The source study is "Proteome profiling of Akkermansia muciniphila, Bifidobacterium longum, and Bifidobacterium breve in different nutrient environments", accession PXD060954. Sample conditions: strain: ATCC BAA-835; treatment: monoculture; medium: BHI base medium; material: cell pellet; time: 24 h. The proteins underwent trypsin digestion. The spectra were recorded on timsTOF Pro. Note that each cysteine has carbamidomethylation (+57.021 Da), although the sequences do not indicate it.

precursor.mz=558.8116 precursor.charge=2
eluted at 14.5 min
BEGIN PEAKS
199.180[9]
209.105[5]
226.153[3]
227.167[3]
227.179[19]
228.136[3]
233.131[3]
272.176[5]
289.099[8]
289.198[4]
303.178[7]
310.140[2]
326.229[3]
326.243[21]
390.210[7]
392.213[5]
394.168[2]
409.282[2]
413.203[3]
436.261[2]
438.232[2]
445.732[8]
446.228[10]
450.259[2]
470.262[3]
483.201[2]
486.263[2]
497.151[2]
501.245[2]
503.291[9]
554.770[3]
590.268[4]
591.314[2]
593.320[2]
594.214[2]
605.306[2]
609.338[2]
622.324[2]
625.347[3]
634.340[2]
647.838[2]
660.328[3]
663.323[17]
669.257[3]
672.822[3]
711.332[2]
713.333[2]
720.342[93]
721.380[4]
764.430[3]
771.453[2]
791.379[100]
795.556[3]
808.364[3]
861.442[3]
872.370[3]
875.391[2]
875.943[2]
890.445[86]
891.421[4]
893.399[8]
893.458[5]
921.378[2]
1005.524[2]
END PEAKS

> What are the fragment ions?
- y2 +QR, 303.178
- y3 +S, 390.210
- y4 +L, 503.291
- y5 +C, 663.323
- y6 +G, 720.342
- y7 +A, 791.379
- y8 +V, 890.445
- y8++, 445.732
- b2 +LI, 227.179
- b3 +V, 326.243
- y4-NH3, 486.263
- a2, 199.180

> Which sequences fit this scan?
LIVAGCLSQR
Estimated confidence: 99%
Next best: none close

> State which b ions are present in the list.
b2 and b3.

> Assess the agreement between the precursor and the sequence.
With a calculated m/z of 558.8133, the error comes to -3.1 ppm.

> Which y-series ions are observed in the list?
y2, y3, y4, y5, y6, y7 and y8.